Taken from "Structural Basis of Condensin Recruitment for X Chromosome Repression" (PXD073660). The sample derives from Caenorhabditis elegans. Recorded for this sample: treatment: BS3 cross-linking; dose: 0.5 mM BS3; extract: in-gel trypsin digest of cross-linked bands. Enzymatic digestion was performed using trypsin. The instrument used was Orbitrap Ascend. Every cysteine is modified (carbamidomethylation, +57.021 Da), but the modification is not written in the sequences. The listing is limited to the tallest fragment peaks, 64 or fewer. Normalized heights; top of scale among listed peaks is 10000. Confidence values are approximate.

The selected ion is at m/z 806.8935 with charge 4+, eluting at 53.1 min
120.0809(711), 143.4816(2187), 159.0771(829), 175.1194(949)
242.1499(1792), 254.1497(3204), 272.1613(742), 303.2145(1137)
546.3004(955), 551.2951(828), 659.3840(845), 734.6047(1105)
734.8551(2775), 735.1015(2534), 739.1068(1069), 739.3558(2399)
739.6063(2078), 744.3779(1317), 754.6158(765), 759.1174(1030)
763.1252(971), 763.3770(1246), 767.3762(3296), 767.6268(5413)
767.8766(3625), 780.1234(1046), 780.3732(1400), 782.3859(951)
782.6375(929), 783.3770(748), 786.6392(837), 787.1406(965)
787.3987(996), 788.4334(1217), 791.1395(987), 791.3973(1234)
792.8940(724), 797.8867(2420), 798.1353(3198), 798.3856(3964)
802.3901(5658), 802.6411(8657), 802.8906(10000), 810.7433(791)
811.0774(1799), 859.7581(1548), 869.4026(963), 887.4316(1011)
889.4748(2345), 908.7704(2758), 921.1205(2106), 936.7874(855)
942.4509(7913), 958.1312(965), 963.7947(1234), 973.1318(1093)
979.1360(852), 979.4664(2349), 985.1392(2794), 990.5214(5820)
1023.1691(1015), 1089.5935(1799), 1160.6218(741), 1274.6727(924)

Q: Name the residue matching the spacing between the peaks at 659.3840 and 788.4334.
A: Taking the difference yields 129.0494, in agreement with glutamate (E), residue mass 129.0426.

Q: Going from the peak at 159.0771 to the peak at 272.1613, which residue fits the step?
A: Difference 113.0842, in line with leucine or isoleucine (L/I) (residue mass 113.0841).

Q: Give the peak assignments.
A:
- 159.08: b2
- 254.15: b3-18
- 272.16: b3
- 303.21: y2
- 546.30: y4
- 659.38: y5
- 739.11: y25^4
- 739.36: y25^4 M+1
- 739.61: y25^4 M+2
- 767.38: y26^4
- 767.63: y26^4 M+1
- 767.88: y26^4 M+2
- 788.43: y6
- 802.39: precursor-18^4
- 802.64: precursor-17^4
- 802.89: precursor-17^4 M+1
- 810.74: y21^3
- 811.08: y21^3 M+1
- 859.76: y22^3
- 889.47: y7
- 908.77: y23^3
- 942.45: y24^3
- 985.14: y25^3
- 990.52: y8
- 1089.59: y9
- 1160.62: y10
- 1274.67: y11

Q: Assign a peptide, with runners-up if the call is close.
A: GTLQTM[+15.9949]M[+15.9949]AENIRDNTELNAVTTELQDRK [almost certain, 99%]